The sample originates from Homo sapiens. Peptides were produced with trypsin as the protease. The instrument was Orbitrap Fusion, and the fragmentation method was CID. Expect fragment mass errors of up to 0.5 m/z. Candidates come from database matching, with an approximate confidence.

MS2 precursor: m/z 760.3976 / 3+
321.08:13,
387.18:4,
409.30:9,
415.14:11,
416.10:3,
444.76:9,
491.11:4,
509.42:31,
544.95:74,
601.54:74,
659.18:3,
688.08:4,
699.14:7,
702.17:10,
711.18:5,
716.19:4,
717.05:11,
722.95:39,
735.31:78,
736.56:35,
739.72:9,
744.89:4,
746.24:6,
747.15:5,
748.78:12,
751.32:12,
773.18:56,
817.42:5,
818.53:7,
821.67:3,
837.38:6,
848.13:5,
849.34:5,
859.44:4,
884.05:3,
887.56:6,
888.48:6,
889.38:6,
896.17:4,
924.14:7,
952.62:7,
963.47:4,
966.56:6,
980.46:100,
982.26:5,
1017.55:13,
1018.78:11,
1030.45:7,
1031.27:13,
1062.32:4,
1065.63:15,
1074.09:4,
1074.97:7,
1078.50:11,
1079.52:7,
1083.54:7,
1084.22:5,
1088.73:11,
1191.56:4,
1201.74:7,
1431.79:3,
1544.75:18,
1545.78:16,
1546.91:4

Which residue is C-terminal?
It is asparagine (N).

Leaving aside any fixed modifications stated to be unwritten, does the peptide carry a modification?
Yes, the peptide has a TMT 6/10/11-plex tag on the N-terminus.

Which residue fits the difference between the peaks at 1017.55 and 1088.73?
Gap 71.18: alanine (A), residue mass 71.04.

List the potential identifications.
[TMT6plex]-QFLQAAEAIDDIPFGITSN [0.99]

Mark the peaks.
y3 (321.08); y5 (491.11); y7 (735.31); y9 (963.47); y10 (1078.50); y11 (1191.56); b5 (817.42); b5²⁺ (409.30); b6 (888.48); b6²⁺ (444.76); b7 (1017.55); b7²⁺ (509.42); b8 (1088.73); b8²⁺ (544.95); b9 (1201.74); b9²⁺ (601.54); b11 (1431.79); b12 (1544.75); b12²⁺ (773.18); b16²⁺ (980.46); b17²⁺ (1030.45); b18²⁺ (1074.09); y10 iso1 (1079.52); b12 iso1 (1545.78)

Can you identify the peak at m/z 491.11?
The ion y5 accounts for m/z 491.11: the last 5 residues (GITSN), charge 1+.

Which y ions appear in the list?
y3, y5, y7, y9, y10 and y11.

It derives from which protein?
Protein disulfide-isomerase (P4HB, P07237), residues 171 to 189.